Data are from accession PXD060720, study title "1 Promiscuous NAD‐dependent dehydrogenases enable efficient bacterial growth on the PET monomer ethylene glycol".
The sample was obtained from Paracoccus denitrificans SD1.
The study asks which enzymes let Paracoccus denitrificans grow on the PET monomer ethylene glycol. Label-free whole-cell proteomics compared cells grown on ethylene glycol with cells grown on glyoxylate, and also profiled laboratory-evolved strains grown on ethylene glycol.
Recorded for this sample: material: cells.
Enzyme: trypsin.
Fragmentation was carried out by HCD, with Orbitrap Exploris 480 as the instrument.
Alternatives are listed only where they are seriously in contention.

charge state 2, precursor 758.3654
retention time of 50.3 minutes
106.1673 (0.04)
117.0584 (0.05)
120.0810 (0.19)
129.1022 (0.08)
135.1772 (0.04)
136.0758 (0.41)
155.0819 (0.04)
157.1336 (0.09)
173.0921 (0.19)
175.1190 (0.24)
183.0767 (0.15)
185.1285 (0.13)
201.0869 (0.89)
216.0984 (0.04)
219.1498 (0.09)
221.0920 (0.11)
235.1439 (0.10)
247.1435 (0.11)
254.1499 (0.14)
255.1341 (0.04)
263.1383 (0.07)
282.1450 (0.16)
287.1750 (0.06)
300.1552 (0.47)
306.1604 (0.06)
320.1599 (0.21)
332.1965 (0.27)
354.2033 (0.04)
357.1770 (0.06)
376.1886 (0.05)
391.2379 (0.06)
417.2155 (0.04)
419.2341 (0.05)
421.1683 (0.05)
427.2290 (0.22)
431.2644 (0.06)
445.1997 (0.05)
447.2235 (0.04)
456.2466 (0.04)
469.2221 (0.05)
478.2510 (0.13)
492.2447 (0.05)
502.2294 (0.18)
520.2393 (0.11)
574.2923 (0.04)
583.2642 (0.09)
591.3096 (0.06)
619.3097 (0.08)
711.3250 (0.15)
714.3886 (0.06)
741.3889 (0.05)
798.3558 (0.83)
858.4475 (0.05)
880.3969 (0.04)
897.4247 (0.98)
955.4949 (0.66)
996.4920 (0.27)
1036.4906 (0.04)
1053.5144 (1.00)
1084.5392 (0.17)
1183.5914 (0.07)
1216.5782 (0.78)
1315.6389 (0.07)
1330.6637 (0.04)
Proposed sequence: EAVYGVVSQNYMR (secure, 99%)
Monoisotopic mass: 1514.7188 Da | Intensity explained: 70% | Bond coverage: 11 of 12 | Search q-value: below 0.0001 | Stretches of unproven order: E1-A2
Fragment assignments: 175.1190 [y1] | 306.1604 [y2] | 469.2221 [y3] | 583.2642 [y4] | 711.3250 [y5] | 798.3558 [y6] | 897.4247 [y7] | 996.4920 [y8] | 1053.5144 [y9] | 1216.5782 [y10] | 1315.6389 [y11] | 201.0869 [b2] | 300.1552 [b3] | 520.2393 [b5] | 619.3097 [b6] | 880.3969 [y7-NH3] | 1036.4906 [y9-NH3] | 183.0767 [b2-H2O] | 282.1450 [b3-H2O] | 502.2294 [b5-H2O] | 173.0921 [a2] | 492.2447 [a5] | 591.3096 [a6] | 216.0984 [internal SQ] | 221.0920 [internal YG] | 235.1439 [internal VY-CO] | 263.1383 [internal VY] | 320.1599 [internal VYG] | 136.0758 [imm(Y)]
Likely also present: AIFVEPGQEVAAGAR/2 at m/z 757.90, with 185.1285 [b2] | 332.1965 [b3] | 431.2644 [b4] | 858.4475 [y9] | 955.4949 [y10] | 1084.5392 [y11]